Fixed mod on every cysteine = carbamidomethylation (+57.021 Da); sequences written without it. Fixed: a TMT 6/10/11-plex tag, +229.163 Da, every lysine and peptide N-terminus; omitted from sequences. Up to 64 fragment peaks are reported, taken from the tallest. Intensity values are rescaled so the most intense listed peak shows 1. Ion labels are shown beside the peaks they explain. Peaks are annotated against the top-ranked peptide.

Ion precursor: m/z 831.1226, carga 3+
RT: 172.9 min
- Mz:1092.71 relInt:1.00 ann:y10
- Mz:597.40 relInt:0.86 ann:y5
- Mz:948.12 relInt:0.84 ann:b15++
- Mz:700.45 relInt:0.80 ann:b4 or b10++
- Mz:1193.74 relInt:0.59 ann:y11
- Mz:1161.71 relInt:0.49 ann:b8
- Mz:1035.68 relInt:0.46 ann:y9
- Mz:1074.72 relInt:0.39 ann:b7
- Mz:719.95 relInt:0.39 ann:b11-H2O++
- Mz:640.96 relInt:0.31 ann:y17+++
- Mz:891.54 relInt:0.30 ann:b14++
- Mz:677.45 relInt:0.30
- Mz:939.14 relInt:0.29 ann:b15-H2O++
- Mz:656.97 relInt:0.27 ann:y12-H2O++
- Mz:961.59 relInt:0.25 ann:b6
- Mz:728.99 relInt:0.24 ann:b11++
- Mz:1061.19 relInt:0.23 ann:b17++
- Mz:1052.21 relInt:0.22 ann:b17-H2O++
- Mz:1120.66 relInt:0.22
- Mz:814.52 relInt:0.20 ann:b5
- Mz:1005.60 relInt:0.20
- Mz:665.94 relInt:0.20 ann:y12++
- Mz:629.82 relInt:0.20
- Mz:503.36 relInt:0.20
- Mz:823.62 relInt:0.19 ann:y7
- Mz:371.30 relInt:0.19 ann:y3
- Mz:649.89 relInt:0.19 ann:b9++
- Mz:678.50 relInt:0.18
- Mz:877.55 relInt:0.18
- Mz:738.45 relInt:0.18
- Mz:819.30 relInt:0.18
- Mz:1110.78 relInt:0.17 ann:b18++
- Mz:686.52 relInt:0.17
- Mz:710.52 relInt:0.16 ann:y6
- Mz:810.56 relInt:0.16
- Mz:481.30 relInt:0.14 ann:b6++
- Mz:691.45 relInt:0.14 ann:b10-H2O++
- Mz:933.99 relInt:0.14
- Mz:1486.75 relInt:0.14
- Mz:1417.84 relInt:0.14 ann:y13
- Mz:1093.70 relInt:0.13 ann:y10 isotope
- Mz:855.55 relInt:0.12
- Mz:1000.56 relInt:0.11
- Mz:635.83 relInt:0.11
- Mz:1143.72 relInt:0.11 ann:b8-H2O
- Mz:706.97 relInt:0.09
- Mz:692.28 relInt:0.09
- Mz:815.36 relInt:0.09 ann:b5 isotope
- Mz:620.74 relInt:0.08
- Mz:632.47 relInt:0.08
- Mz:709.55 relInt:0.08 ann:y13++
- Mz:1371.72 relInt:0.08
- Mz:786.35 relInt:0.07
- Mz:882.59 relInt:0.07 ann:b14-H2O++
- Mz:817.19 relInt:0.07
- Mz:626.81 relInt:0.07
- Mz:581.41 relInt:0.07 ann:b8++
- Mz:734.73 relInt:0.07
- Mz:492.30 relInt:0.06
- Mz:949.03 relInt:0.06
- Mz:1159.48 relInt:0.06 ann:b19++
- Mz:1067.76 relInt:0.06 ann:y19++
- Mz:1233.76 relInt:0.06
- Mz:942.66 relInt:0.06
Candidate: QLTQNFLSHTGPDLIPEVPR
P(correct): 0.99
Molecular formula: C109[13C]4H180N29[15N]O33
Mass error: +1.0 ppm
Explained intensity: 73%
Cleavages seen: 15 of 19
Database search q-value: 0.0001
Source protein: G protein-coupled receptor kinase 6 (GRK6, P43250)
Protein's organism: Homo sapiens
Measured neutral mass: 2490.346 Da
Order not shown by the fragments: L2-T3, Q4-N5, P12-D13, P16-E17

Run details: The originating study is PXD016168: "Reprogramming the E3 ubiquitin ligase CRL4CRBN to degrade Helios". The analysed material came from Homo sapiens. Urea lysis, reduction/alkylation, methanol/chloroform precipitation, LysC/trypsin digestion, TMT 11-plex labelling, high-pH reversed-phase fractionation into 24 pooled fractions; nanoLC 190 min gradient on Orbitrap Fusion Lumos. Proteolysis: trypsin. MS2 spectra: CID, acquired on Orbitrap Fusion Lumos. MS2 resolution: low (0.5 m/z tolerance).